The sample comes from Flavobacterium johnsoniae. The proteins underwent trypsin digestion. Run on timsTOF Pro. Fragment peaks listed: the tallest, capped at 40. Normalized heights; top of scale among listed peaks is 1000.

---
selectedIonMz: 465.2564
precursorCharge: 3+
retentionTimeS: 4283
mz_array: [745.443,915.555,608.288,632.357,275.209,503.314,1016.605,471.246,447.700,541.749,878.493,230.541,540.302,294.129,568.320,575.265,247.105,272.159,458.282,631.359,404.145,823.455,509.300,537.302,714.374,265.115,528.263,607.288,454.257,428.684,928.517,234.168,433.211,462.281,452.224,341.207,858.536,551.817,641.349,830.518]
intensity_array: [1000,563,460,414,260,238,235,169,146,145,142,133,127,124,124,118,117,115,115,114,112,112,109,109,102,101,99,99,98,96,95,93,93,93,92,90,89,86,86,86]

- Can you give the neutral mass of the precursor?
  Result 1392.747 Da; calc: (m/z − 1.00728) × 3.

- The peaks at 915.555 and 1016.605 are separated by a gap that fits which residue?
  That is a gap of 101.050, so it matches threonine (T) (residue mass 101.048).

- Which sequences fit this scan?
  DVYTGLLEDLKK - confident, 99%

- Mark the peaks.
  275.209 y2
458.282 y8(2+)
471.246 internal-LLED
503.314 y4
631.359 y11-NH3(2+)
632.357 y5
745.443 y6
858.536 y7
915.555 y8
1016.605 y9

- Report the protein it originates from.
  Starch-binding associating with outer membrane (SAMN05444388_11435, A0A1M5UL23), residues 157 to 168.

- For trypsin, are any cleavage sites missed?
  1, on the C-terminal side of K11.

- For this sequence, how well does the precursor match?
  The m/z calculates to 465.2573, so the error is -1.9 ppm.